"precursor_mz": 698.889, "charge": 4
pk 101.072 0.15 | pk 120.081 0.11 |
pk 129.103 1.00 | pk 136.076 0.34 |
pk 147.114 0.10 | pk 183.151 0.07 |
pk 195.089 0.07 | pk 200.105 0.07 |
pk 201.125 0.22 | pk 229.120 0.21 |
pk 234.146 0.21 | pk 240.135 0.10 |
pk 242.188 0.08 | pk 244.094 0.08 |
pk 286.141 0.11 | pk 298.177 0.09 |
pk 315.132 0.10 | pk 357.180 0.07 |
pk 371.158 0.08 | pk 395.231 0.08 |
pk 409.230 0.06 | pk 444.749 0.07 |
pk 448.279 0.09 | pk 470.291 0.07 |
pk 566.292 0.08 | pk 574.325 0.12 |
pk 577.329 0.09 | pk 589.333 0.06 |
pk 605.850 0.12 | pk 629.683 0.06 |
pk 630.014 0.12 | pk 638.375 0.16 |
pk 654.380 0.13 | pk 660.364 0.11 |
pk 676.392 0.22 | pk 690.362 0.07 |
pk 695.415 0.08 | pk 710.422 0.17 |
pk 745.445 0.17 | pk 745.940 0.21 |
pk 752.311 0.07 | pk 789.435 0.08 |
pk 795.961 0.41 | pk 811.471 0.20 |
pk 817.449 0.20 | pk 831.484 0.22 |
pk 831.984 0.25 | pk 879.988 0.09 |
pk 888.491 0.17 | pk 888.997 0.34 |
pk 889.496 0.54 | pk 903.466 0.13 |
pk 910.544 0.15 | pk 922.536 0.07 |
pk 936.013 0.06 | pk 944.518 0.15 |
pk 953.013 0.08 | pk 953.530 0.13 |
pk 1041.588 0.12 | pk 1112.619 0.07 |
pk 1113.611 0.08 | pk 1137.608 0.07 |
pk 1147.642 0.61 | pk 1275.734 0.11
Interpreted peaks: y1-H2O at 129.103, y10 at 1147.642, y16^2+ M+1 at 889.496, y14^2+ at 795.961, Imm-Y at 136.076, y16^2+ at 888.997, y15^2+ M+1 at 831.984, a2 at 201.125, y15^2+ at 831.484, y6 at 676.392, b2 at 229.120, y2 at 234.146, y13^2+ M+1 at 745.940, b7 at 817.449, b8 at 888.491, y13^2+ at 745.445, y11^2+ at 638.375, y17-NH3^2+ at 944.518, Imm-Q at 101.072, b6 at 654.380, y10^2+ at 574.325, y11 at 1275.734, Imm-F at 120.081, int AQD at 315.132, y1 at 147.114, y4 at 448.279, y5 at 577.329, int PLS at 298.177, y16-H2O^2+ at 879.988, int IK at 242.188, y17^2+ at 953.013, b10^2+ at 566.292, y20^2+ at 1113.611, int QD at 244.094, y8 at 922.536, int AQ at 200.105, b8^2+ at 444.749, b17^2+ at 936.013, b7^2+ at 409.230
Interpretation: VEKPLSYAQDATTIKPQFVVETISK - 0.99
Modified residues: none
Elemental formula: C127H206N30O40
Explained intensity: 75%
Bonds covered: 17 of 24
Neutral mass: 2791.527 Da
Probable second peptide in the scan: ADVAMVTPDLPLR, charge 2, m/z 699.38; its peaks: b3 at 286.141, b4 at 357.180, y6 at 710.422, y7 at 811.471, y8 at 910.544, y9 at 1041.588, y10 at 1112.619

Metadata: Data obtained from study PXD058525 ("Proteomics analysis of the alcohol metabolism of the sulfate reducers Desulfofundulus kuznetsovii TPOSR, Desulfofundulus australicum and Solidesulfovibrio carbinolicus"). Recorded for this sample: material: cells; genotype: wild type; treatment: electron donor: methanol; dose: 20 mM; medium: sulfate basal medium with cobalt and vitamin B12; time: mid-exponential phase. Protein digestion was performed with trypsin. Which instrument and fragmentation? Orbitrap Exploris 480 and HCD.